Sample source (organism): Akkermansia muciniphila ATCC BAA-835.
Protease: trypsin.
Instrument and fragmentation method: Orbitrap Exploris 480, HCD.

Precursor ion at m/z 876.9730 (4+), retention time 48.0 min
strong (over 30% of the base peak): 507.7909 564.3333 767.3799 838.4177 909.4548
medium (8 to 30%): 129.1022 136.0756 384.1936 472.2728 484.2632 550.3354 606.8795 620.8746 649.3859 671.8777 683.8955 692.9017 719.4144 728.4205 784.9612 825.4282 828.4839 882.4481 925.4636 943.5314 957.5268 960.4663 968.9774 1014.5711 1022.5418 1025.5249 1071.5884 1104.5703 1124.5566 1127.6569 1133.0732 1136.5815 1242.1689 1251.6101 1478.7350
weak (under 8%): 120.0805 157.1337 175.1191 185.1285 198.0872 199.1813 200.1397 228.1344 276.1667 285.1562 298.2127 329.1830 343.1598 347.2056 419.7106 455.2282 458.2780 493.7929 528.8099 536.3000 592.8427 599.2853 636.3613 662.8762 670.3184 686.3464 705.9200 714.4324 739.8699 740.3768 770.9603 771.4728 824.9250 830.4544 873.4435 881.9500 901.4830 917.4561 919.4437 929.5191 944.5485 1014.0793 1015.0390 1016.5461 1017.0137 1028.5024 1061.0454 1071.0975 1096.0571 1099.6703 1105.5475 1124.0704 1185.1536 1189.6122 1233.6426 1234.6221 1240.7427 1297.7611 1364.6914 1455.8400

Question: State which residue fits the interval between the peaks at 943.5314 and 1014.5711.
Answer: The spacing comes out at 71.0397. That corresponds to alanine (A), residue mass 71.0371.

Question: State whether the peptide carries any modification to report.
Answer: No, none to report.

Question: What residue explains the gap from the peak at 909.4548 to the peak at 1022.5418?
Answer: With a residue mass of 113.0841, leucine or isoleucine (L/I) matches the gap of 113.0870.

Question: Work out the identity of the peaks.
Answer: {"136.0756": "imm Y", "157.1337": "IA-CO internal", "175.1191": "y1", "185.1285": "IA internal", "200.1397": "IN-CO internal", "228.1344": "IN internal", "276.1667": "y2", "285.1562": "NGI internal", "298.2127": "IIA internal", "329.1830": "IGSA internal", "343.1598": "NID internal", "347.2056": "y3", "384.1936": "y7 2+", "419.7106": "y8 2+", "455.2282": "y9 2+", "472.2728": "b8 2+", "484.2632": "y4", "507.7909": "b9 2+", "564.3333": "b10 2+", "599.2853": "y5", "620.8746": "b11 2+", "649.3859": "b12 2+", "683.8955": "b13-H2O 2+", "692.9017": "b13 2+", "719.4144": "b14-H2O 2+", "728.4205": "b14 2+", "739.8699": "y14 2+", "740.3768": "y14 2+ 13C", "767.3799": "y7", "784.9612": "b15 2+", "824.9250": "y16 2+", "825.4282": "y16 2+ 13C", "828.4839": "b16 2+", "830.4544": "b7", "838.4177": "y8", "881.9500": "y17 2+", "882.4481": "y17 2+ 13C", "909.4548": "y9", "925.4636": "y18 2+", "943.5314": "b8", "957.5268": "b19 2+", "960.4663": "y19-NH3 2+", "968.9774": "y19 2+", "1014.0793": "b20 2+", "1014.5711": "b9", "1017.0137": "y20-NH3 2+", "1022.5418": "y10", "1025.5249": "y20 2+", "1061.0454": "y21 2+", "1071.0975": "b21 2+", "1099.6703": "a10", "1124.0704": "y23-H2O 2+", "1124.5566": "y23-NH3 2+", "1127.6569": "b10", "1133.0732": "y23 2+", "1136.5815": "y11", "1185.1536": "b23 2+", "1189.6122": "y24 2+", "1233.6426": "b24-NH3 2+", "1240.7427": "b11", "1242.1689": "b24 2+", "1251.6101": "y12", "1297.7611": "b12", "1364.6914": "y13", "1455.8400": "b14", "1478.7350": "y14"}

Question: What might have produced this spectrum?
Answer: {"YKDRPGIIALIGSALSSNGINIDNIAAPADHATR": "99%"}

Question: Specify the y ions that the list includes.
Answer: y1, y2, y3, y4, y5, y7, y8, y9, y10, y11, y12, y13, y14, y16, y17, y18, y19, y20, y21, y23 and y24.

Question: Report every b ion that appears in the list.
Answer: b7, b8, b9, b10, b11, b12, b13, b14, b15, b16, b19, b20, b21, b23 and b24.